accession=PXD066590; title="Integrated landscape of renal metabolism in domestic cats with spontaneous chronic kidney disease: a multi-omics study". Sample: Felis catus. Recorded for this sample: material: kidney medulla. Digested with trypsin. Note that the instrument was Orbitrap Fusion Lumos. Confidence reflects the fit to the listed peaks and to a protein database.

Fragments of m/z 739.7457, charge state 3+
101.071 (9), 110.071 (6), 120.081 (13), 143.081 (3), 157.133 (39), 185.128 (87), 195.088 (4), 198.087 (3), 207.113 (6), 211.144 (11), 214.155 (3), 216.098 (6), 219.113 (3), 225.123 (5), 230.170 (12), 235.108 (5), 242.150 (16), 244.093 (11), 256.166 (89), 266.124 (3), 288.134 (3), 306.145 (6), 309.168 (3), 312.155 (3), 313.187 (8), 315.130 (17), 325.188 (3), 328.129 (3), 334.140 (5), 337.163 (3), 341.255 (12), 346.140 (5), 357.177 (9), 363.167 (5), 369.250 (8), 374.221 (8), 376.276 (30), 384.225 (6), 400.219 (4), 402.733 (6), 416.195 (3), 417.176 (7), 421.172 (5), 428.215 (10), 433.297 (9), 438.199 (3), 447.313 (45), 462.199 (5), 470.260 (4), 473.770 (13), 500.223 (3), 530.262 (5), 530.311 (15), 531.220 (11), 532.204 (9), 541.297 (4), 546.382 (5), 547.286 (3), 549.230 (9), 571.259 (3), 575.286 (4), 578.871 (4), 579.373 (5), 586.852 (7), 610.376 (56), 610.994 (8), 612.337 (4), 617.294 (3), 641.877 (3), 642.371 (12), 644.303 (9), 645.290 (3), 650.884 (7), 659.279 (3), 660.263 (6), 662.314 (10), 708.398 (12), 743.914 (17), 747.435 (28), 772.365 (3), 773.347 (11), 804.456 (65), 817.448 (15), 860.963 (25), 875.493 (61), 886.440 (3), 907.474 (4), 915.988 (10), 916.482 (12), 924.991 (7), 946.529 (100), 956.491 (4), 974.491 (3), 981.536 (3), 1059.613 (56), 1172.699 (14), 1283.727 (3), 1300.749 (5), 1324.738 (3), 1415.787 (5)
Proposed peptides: {"IAALQSFADQLIAAGHYAK[TMT6plex]": 0.99}
Modifications: a TMT 6/10/11-plex tag on K19
Molecular formula: C99[13C]4H162N25[15N]O28
Intensity explained: 84%
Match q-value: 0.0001
Organism: Felis catus
Measured neutral mass: 2216.215 Da
Order taken from the database: I1-A2
Interpreted peaks:
946.529  y7
256.166  b3
185.128  b2
804.456  y5
875.493  y6
610.376  y3
1059.613  y8
447.313  y2
157.133  a2
376.276  y1
747.435  y4
860.963  y14(2+)
743.914  y12(2+)
315.130  ADQ internal
242.150  LQ internal
530.311  y8(2+)
817.448  y13(2+)
1172.699  y9
473.770  y7(2+)
120.081  imm F
341.255  a4
916.482  y15-17(2+)
642.371  y10-17(2+)
230.170  whole tag
708.398  y11(2+)
244.093  DQ internal
915.988  y15-18(2+)
428.215  ADQL internal
357.177  DQL internal
101.071  imm Q
374.221  y4(2+)
369.250  b4
313.187  ALQ internal
586.852  y9(2+)
924.991  y15(2+)
650.884  y10(2+)
216.098  QS internal
402.733  y5(2+)
384.225  AALQ internal
110.071  imm H
306.145  SFA internal
207.113  SF-28 internal
1300.749  y10
421.172  SFAD internal
462.199  FADQ internal
1415.787  y11
235.108  SF internal
363.167  QSF internal
334.140  FAD internal
470.260  DQLI internal
400.219  ALQS internal
195.088  GH internal
143.081  AA internal
981.536  y16(2+)
288.134  SFA-18 internal
266.124  AGH internal
1324.738  b13-18
219.113  FA internal
198.087  QS-18 internal
214.155  LQ-28 internal
1283.727  y10-17
337.163  AAGH internal